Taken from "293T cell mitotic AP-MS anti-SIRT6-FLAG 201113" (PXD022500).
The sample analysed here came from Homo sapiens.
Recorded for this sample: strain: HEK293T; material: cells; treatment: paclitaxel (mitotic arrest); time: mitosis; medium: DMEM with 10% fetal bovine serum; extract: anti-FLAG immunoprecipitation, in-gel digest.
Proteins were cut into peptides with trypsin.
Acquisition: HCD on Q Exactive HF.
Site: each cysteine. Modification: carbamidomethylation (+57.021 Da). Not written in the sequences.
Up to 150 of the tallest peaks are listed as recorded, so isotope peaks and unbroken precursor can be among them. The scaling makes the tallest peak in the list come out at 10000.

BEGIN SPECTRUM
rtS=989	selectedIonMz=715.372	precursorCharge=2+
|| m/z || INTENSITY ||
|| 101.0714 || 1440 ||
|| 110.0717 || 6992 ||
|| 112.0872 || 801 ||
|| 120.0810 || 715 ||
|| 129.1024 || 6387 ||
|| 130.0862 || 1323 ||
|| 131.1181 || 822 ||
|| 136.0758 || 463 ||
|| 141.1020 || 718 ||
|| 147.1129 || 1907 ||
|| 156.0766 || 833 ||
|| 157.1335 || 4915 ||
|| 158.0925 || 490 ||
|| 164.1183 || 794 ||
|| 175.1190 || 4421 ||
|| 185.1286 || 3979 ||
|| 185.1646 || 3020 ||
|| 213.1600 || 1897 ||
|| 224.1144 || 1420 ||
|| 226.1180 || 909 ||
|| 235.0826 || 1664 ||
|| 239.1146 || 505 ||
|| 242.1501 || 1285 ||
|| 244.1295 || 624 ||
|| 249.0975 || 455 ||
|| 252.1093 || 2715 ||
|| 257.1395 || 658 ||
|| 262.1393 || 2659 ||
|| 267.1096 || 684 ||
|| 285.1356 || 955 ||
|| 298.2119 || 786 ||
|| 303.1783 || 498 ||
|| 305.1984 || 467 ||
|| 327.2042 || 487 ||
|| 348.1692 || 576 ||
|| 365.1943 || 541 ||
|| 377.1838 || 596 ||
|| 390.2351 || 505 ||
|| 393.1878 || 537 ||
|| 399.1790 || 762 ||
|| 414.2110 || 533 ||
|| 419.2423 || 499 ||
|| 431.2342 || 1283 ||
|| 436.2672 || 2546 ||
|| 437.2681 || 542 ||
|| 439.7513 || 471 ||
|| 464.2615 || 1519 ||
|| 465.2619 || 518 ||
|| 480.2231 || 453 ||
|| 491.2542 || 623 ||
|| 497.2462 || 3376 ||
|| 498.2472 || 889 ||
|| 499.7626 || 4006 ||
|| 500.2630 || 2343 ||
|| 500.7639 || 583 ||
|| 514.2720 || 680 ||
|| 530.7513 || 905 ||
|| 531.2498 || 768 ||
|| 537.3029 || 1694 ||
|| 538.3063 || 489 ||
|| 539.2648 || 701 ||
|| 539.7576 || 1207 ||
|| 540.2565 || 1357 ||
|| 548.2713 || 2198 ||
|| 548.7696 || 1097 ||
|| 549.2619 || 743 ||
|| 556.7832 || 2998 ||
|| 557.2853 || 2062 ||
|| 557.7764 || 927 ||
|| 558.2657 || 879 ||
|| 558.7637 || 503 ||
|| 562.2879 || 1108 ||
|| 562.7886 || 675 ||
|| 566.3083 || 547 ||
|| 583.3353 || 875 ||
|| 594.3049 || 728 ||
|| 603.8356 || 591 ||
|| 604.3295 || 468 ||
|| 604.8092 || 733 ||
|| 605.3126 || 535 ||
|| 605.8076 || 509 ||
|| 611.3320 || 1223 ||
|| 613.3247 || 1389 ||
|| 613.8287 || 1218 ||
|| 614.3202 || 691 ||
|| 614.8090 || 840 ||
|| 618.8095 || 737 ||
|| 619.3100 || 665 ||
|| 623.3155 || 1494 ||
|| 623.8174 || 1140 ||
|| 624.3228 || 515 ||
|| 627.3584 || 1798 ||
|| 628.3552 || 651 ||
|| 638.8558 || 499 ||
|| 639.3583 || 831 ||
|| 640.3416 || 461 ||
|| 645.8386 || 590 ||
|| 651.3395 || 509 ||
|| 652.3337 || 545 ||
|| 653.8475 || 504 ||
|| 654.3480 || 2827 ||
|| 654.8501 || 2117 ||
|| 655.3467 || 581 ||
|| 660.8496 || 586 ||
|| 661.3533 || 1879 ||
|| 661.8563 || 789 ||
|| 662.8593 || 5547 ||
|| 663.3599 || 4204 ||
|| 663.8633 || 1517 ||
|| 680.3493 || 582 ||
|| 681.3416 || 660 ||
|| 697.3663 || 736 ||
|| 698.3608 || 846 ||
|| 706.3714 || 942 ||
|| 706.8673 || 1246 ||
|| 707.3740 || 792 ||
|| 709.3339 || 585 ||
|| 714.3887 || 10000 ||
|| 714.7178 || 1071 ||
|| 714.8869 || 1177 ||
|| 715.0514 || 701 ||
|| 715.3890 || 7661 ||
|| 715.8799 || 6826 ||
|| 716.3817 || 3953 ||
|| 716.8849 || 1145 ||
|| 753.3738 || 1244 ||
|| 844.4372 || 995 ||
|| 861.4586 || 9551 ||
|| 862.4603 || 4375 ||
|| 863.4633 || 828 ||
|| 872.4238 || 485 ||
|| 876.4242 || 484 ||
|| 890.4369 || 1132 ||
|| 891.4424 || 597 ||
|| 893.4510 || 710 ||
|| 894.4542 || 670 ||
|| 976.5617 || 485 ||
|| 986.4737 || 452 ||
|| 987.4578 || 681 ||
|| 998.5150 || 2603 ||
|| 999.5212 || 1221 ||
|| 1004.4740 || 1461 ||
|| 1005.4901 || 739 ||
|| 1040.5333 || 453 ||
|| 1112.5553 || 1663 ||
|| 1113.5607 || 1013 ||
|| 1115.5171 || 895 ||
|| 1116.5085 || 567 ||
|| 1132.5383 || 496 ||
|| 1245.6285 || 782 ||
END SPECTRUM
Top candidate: AILQNHTDFKDK (90%)
Calculated monoisotopic mass: 1428.7361 Da; Matched intensity: 24%; Bonds covered: 10 of 11; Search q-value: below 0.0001; Protein: Histone-arginine methyltransferase CARM1 (CARM1, Q86X55); Location: 175-186; Protein's organism: Homo sapiens; Measured neutral mass: 1428.729 Da
Ion assignments:
m/z 101.0714: imm. Q
m/z 110.0717: imm. H
m/z 120.0810: imm. F
m/z 129.1024: y1-H2O
m/z 130.0862: y1-NH3
m/z 147.1129: y1
m/z 157.1335: a2
m/z 185.1286: b2
m/z 244.1295: y2-H2O
m/z 262.1393: y2
m/z 298.2119: b3
m/z 390.2351: y3
m/z 537.3029: y4
m/z 538.3063: y4 isotope
m/z 558.2657: y9-NH3^2+
m/z 558.7637: y9-NH3^2+ isotope
m/z 623.3155: y10^2+
m/z 623.8174: y10^2+ isotope
m/z 624.3228: y10^2+ 2nd isotope
m/z 652.3337: y5
m/z 706.3714: precursor-H2O^2+
m/z 706.8673: precursor-NH3^2+
m/z 707.3740: precursor-NH3^2+ isotope
m/z 753.3738: y6
m/z 872.4238: y7-H2O
m/z 876.4242: b8-NH3
m/z 890.4369: y7
m/z 891.4424: y7 isotope
m/z 893.4510: b8
m/z 894.4542: b8 isotope
m/z 986.4737: y8-H2O
m/z 987.4578: y8-NH3
m/z 1004.4740: y8
m/z 1115.5171: y9-NH3
m/z 1132.5383: y9
m/z 1245.6285: y10